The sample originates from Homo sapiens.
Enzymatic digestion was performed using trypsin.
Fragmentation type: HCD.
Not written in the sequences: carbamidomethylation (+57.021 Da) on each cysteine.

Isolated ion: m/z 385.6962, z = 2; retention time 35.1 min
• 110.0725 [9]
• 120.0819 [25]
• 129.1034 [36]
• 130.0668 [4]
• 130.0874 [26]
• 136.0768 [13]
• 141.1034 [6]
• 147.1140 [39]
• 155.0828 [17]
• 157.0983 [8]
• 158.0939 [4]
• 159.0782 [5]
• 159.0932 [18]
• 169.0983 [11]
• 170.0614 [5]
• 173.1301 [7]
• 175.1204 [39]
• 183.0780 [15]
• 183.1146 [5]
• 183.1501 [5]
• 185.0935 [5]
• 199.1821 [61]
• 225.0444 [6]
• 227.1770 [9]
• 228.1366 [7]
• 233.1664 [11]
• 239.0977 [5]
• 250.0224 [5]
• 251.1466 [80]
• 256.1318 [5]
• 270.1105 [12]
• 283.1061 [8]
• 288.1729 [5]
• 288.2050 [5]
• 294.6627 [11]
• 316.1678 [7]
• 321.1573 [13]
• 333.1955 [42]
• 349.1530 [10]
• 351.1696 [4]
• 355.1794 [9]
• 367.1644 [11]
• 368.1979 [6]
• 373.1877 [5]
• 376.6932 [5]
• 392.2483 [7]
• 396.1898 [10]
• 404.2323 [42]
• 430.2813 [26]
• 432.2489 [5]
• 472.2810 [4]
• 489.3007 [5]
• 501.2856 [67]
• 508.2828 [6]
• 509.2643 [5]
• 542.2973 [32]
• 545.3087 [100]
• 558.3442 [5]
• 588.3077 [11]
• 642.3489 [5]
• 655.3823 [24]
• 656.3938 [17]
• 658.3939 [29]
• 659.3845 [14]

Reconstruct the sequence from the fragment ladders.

Precursor m/z 385.6962, charge 2+, neutral mass 769.378 Da.

y ladder (C-terminus first), start = water + proton (19.018):
y1 147.1140: +128.0962 = K
y2 333.1955: +186.0815 = W
y3 404.2323: +71.0368 = A
y4 501.2856: +97.0533 = P
The gap from the last y ion to the whole peptide (MH+) is 269.10, which corresponds to residues left unassigned

b series from the N-terminal end, starting value H+ (1.007):
b ion 183.0780: +182.0707 = residues left unassigned
b ion 270.1105: +87.0325 = S
b ion 367.1644: +97.0539 = P
Whole peptide (MH+, less water) minus the last b ion: 385.21 = residues left unassigned

That gives [182.0707]SPAWK; these steps do not settle the rest.

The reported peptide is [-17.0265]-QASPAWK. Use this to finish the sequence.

182.0707: [-17.0265]-QA, 182.069 by calculation
Peptide mass: 769.376 Da (calculated).

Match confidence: confident, 98%
Fragment annotation:
129.10,y1-H2O
130.09,y1-NH3
147.11,y1
155.08,a2
159.09,Imm-W
183.08,b2
251.15,y4^2
256.13,int(ASP)
270.11,b3
294.66,y5^2
316.17,y2-NH3
333.20,y2
349.15,b4-H2O
355.18,int(PAW)
367.16,b4
376.69,precursor-H2O^2
404.23,y3
501.29,y4